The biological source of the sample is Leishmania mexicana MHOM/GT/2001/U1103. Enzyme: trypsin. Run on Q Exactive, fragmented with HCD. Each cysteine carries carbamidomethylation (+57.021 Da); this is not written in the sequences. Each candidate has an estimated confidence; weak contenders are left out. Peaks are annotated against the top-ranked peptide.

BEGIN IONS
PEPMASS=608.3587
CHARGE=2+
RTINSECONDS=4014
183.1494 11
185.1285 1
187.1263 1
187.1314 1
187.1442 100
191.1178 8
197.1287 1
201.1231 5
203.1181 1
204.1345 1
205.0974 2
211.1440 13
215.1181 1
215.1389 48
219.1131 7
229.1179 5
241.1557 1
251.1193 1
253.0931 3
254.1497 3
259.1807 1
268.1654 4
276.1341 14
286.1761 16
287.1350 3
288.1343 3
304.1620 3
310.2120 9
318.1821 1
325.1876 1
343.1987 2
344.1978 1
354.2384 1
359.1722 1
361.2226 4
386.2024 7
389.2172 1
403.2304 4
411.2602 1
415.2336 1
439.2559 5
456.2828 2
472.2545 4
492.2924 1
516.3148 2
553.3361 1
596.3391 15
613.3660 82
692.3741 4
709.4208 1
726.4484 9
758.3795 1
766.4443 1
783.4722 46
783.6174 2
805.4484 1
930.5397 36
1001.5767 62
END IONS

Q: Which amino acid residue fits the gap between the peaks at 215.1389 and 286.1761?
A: The difference is 71.0372, which corresponds to alanine (A), residue mass 71.0371.

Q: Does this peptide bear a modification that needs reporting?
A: None.

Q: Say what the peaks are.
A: y2 +ER (304.16), y3 +V (403.23), y4 +I (516.31), y5 +P (613.37), y6 +I (726.45), y7 +G (783.47), y8 +F (930.54), y9 +A (1001.58), b2 +TL (215.14), b3 +A (286.18), y2-NH3 (287.14), y3-NH3 (386.20), y5-NH3 (596.34), y6-NH3 (709.42), y7-NH3 (766.44), y9-H2O^2+ (492.29), b2-H2O (197.13), b3-H2O (268.17), b4-H2O (415.23), b5-H2O (472.25), a2 (187.14), int IP-CO (183.15), int LA (185.13), int AF-CO (191.12), int VE-CO (201.12), int FG (205.10), int IP (211.14), int AF (219.11), int VE (229.12), int AFG (276.13), int PIV (310.21), int FGI (318.18), int LAFG (389.22), int PIVE (439.26)

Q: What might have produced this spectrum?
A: TLAFGIPIVER - very strong

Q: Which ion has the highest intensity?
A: m/z: 187.1442 | Ion: a2 | Description: the first 2 residues (TL), charge 1+, minus CO

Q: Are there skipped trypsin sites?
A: No missed sites.